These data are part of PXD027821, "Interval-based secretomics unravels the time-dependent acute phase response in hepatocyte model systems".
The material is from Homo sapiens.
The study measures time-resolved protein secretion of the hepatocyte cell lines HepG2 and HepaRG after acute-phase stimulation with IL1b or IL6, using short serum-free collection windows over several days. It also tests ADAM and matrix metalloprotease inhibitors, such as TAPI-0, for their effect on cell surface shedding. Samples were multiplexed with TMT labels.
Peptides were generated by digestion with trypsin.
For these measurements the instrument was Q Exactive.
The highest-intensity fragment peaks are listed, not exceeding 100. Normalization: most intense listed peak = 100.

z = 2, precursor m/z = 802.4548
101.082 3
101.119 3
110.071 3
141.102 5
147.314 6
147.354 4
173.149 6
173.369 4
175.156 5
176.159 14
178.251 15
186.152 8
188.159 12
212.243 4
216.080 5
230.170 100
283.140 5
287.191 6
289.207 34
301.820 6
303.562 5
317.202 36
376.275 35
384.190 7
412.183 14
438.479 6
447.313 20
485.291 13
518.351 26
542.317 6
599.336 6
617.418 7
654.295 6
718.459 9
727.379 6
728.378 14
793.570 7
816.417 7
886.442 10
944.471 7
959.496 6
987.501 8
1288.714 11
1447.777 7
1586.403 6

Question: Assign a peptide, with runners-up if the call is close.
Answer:
- (+229.16)-SPAGGESATVAAK(+229.16) | 0.99

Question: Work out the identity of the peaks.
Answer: 376.28: y1 | 447.31: y2 | 518.35: y3 | 617.42: y4 | 718.46: y5 | 317.20: b1 | 485.29: b3 | 542.32: b4 | 599.34: b5 | 728.38: b6 | 886.44: b8 | 987.50: b9 | 289.21: a1 | 959.50: a9 | 283.14: int. PAGG | 412.18: int. PAGGE | 230.17: cleaved tag